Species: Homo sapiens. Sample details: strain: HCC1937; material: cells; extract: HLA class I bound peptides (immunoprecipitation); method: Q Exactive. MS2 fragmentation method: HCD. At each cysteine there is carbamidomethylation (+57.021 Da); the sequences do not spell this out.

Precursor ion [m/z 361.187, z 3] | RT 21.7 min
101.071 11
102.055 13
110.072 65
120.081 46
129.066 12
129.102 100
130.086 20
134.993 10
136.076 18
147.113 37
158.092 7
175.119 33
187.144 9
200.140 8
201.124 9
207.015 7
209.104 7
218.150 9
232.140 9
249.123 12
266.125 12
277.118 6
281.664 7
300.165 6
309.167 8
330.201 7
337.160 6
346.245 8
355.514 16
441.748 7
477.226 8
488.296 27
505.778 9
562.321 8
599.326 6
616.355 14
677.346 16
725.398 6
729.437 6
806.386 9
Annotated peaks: 147.11 y1 +K, 218.15 y2 +A, 346.25 y3 +K, 562.32 y5 +SE, 281.66 y5^2, 677.35 y6 +D, 806.39 y7 +E, 477.23 y8^2 +F, 129.10 y1-H2O, 130.09 y1-NH3, 200.14 y2-H2O, 201.12 y2-NH3, 355.51 p-NH3^3, 102.06 imm E, 120.08 imm F
Peptide call: KFEDSEKAK
Reliability: 0.90
Modifications: none | Formula: C47H76N12O17 | Cleavages seen: 7 of 8 | Protein match: Signal recognition particle receptor subunit alpha (SRPRA, P08240) | Residues: 138-146 | Taxon: Homo sapiens | Stretches of unproven order: S5-E6